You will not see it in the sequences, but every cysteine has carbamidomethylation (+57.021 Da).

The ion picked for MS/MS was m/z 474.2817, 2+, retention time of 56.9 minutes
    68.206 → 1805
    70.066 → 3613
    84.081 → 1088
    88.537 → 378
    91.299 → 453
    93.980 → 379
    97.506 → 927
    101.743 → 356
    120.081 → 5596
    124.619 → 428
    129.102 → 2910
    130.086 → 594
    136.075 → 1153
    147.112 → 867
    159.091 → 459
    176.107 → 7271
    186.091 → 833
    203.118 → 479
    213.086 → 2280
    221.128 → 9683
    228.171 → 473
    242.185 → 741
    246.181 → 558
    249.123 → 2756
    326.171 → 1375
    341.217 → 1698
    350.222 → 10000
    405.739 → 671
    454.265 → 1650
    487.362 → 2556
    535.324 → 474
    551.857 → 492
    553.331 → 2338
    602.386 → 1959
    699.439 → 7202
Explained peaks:
147.112,y1
246.181,y2
487.362,y4
602.386,y5
699.439,y6
350.222,y6 2+
249.123,b2
129.102,y1-H2O
130.086,y1-NH3
228.171,y2-H2O
341.217,y6-H2O 2+
221.128,a2
213.086,int PD
242.185,int IK
326.171,int PDI
454.265,int PDIK
553.331,int PDIKV
70.066,P immonium
84.081,K-NH3 immonium
120.081,F immonium
Rank 1: FTPDIKVK
Confidence: secure
Modified residues: none
Monoisotopic mass: 946.5488 Da
Error: +0.1 ppm
Cleavages seen: 5 of 7
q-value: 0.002
Residues the ladder does not order: F1-T2, I5-K6

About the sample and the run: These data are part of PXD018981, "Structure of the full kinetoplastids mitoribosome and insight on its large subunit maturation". Species listed for the study: Leishmania tarentolae and Trypanosoma cruzi cruzi. The digestion used trypsin. Mass spectrometer used: Q Exactive.